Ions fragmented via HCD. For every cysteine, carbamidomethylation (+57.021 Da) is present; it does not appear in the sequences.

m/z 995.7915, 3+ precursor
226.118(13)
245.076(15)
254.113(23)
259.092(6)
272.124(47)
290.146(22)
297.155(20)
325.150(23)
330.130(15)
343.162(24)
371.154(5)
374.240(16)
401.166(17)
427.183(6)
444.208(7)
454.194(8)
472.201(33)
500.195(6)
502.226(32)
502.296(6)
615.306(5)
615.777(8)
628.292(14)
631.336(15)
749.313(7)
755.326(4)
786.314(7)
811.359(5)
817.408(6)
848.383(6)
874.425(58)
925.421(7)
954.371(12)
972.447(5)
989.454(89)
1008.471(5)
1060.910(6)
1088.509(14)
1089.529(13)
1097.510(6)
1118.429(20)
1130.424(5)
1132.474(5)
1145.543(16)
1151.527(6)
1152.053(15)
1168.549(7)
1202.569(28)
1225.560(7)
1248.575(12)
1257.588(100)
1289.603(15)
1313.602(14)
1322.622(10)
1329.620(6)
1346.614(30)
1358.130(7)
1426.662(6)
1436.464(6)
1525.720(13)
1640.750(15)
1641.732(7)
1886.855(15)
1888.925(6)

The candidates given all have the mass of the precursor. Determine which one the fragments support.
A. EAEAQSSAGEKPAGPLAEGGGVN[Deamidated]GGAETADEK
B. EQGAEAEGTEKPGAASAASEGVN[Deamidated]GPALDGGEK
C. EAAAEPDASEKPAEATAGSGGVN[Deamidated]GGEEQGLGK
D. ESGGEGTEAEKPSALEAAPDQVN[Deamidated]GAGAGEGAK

Option C.

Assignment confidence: near certain, 99%
Marked peaks:
  1257.588 y27^2+
  989.454 y10
  874.425 y9
  272.124 b3
  472.201 b5
  1346.614 y15
  1202.569 y13
  343.162 b4
  325.150 b4-18
  254.113 b3-18
  1145.543 y12
  374.240 y4
  1886.855 y21
  631.336 y6
  1289.603 y14
  1088.509 y11
  628.292 internal-PDASEK
  1313.602 y28-17^2+
  1248.575 y27-18^2+
  454.194 b5-18
  444.208 a5
  817.408 y8
  502.296 y5
  259.092 internal-EE
  500.195 internal-PDASE
  1151.527 y25^2+
  371.154 internal-PDAS
  811.359 b17-18^2+
  755.326 b8